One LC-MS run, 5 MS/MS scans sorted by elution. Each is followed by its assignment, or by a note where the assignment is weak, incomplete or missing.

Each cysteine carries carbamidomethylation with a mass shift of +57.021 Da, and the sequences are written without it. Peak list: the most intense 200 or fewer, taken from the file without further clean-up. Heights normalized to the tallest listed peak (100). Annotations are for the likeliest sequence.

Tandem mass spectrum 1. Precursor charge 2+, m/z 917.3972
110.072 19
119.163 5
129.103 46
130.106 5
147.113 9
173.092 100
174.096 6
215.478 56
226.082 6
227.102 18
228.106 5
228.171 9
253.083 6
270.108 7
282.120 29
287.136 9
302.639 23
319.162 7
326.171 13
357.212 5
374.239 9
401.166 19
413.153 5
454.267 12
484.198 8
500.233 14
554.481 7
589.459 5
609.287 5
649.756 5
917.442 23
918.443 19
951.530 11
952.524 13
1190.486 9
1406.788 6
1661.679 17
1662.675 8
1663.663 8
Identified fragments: -
Assignment: no reliable match

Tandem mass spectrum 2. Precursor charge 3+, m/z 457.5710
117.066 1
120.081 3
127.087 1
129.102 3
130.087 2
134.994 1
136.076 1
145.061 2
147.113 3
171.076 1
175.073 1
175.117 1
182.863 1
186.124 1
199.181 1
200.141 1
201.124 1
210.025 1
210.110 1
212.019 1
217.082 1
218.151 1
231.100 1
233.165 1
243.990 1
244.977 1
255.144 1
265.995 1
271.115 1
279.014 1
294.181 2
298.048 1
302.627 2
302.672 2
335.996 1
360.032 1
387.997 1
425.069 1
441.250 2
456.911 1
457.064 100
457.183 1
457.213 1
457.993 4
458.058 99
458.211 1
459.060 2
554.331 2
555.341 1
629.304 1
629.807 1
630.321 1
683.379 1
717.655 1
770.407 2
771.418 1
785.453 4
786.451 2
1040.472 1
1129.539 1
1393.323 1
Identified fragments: -
Assignment: none found

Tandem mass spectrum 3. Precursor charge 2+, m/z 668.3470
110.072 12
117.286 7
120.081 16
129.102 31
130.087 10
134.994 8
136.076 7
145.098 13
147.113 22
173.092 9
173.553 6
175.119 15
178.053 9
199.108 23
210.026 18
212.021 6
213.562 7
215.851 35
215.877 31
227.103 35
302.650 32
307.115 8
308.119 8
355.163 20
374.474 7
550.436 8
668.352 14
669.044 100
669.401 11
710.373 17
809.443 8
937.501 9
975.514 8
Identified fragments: -
Assignment: unassigned

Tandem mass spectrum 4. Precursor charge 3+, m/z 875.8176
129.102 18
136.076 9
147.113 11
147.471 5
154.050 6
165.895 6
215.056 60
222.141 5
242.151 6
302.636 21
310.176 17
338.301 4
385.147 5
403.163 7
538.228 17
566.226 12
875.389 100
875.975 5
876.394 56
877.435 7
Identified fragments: -
Assignment: unknown

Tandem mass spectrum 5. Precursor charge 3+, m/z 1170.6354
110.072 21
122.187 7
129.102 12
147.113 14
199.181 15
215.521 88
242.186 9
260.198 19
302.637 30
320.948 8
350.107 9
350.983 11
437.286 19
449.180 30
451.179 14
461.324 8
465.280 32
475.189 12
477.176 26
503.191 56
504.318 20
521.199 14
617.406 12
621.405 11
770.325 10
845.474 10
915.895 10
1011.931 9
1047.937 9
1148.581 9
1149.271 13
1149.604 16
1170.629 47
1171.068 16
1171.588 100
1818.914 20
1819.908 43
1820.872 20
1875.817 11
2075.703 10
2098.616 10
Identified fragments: -
Assignment: unknown

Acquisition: Sample from Brachypodium distachyon. Co-IP eluates run briefly on 12.5% SDS-PAGE, excised as single band, reduced, alkylated, in-gel trypsin digested; nanoLC on C18 PepMap 25 cm, 30 min gradient; Q Exactive HF-X top-15 DDA with HCD. Conditions of this sample: material: leaf; health: healthy; extract: co-immunoprecipitation eluate, in-gel trypsin digest. Protease for the digest: trypsin. Ions fragmented via HCD.